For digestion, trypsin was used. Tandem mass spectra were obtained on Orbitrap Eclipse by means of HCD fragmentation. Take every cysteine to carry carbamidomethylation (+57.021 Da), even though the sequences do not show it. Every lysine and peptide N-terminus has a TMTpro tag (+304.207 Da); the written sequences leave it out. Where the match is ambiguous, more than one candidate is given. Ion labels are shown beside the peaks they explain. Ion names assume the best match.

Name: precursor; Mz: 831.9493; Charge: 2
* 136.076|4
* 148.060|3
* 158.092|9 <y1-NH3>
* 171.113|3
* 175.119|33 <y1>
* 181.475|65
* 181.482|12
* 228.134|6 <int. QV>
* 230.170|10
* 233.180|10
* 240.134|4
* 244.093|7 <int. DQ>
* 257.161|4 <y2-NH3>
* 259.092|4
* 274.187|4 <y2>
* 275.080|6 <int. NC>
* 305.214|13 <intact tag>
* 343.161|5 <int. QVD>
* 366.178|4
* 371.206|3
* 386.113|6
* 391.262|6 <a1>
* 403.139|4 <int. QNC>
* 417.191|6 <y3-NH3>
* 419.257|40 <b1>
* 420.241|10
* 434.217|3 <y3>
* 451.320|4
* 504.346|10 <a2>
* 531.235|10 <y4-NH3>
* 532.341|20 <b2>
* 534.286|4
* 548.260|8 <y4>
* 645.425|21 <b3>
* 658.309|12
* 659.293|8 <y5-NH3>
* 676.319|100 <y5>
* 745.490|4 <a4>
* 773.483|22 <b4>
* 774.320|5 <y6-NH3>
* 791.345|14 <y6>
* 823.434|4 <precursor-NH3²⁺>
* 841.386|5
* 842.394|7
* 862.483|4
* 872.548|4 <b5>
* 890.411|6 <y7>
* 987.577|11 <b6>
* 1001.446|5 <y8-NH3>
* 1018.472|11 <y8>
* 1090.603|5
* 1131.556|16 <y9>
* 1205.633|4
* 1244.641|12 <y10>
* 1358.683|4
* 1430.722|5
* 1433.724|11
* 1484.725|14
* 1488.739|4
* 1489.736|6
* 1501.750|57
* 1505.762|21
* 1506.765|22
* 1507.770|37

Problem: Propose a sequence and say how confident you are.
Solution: NLLQVDQNCVR
Certainty: almost certain
Also possible: n/a

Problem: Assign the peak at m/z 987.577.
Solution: The peak at m/z 987.577 is assigned to b6, which represents the first 6 residues (NLLQVD), charge 1+.

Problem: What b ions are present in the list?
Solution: b1, b2, b3, b4, b5 and b6.